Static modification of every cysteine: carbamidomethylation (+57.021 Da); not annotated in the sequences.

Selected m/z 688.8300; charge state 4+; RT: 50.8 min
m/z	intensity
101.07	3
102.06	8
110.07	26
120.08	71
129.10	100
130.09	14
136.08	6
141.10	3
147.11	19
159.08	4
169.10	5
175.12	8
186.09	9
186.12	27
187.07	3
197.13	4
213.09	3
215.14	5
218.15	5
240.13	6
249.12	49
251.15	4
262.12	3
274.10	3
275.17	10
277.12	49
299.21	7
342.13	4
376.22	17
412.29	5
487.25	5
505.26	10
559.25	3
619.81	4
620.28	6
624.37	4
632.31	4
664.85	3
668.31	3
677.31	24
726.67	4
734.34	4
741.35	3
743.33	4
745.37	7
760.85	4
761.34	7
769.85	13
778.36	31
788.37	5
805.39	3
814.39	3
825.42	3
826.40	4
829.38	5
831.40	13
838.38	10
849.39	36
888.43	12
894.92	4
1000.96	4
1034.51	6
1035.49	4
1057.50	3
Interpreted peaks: 147.11 y1 +K | 218.15 y2 +A | 275.17 y3 +G | 376.22 y4 +T | 505.26 y5 +E | 620.28 y6 +D | 677.31 y7 +G | 778.36 y8 +T | 849.39 y9 +A | 1034.51 y11 +GK | 769.85 y17^2 | 838.38 y18^2 +H | 559.25 y18^3 | 894.92 y19^2 +L | 726.67 y22^3 +LM(ox)E | 788.37 y24^3 +GK | 619.81 y25^4 +L | 277.12 b2 +FE | 129.10 y1-H2O | 130.09 y1-NH3 | 487.25 y5-H2O | 761.34 y8-NH3 | 668.31 y15-NH3^2 | 760.85 y17-H2O^2 | 829.38 y18-H2O^2 | 249.12 a2 | 159.08 TG internal | 186.12 GK internal | 187.07 GE internal | 251.15 LH internal | 274.10 EGS internal | 299.21 LGK internal | 412.29 LGKL internal | 102.06 E immonium | 110.07 H immonium | 120.08 F immonium
Best hit: FELGKLM(ox)ELHGEGSSSGKATGDETGAK - very high, 99%
Modifications: oxidation on M7 | Molecular formula: C115H186N32O44S | Precursor error: -4.1 ppm | Intensity explained: 81% | Bond coverage: 16 of 26 | From protein: Small ribosomal subunit protein eS1 (RPS3A, P61247) | Residues: 223-249 | Residues the ladder does not order: F1-E2, G4-K5, L6-E8, G11-S16, G17-K18

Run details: The sample under study is from Homo sapiens. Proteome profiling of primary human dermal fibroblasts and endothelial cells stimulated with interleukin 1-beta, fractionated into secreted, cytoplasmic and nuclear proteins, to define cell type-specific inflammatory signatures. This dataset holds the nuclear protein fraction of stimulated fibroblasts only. Experimental condition: material: fibroblast cells; treatment: interleukin 1-beta; extract: nuclear protein fraction; method: data-dependent LC-MS/MS, Q Exactive, label-free. Cleavage enzyme: trypsin. Ions fragmented via HCD.